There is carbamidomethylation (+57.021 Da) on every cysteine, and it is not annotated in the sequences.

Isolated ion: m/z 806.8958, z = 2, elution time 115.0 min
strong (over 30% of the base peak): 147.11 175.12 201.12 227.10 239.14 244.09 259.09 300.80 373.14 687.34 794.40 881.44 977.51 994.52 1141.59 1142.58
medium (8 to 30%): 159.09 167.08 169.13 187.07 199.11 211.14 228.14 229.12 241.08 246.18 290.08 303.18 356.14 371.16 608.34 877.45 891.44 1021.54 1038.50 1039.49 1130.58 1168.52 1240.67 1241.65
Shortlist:
  GGEEVFLSGEFNSLK, 99%
Calculated mass: 1611.7781 Da | Precursor error: -0.6 ppm | Matched intensity: 35% | Bond coverage: 8 of 14 | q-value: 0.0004 | Protein match: 2,4-dienoyl-CoA reductase [(3E)-enoyl-CoA-producing], mitochondrial (Decr1, Q64591) | Taxon: Rattus norvegicus | Precursor neutral mass: 1611.777 Da
What each peak is: 147.11: y1, 244.09: b3, 373.14: b4, 608.34: y5, 794.40: y7, 881.44: y8, 994.52: y9, 1141.59: y10, 1240.67: y11

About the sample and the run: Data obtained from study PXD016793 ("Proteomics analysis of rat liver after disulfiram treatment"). The sample originates from Rattus norvegicus. Recorded for this sample: strain: Sprague-Dawley; material: liver; treatment: none (standard diet alone); dose: 0 mg/kg body weight; medium: standard diet; time: 12 weeks. Digestion of the proteins employed trypsin. Fragmentation by HCD; spectra measured on Q Exactive.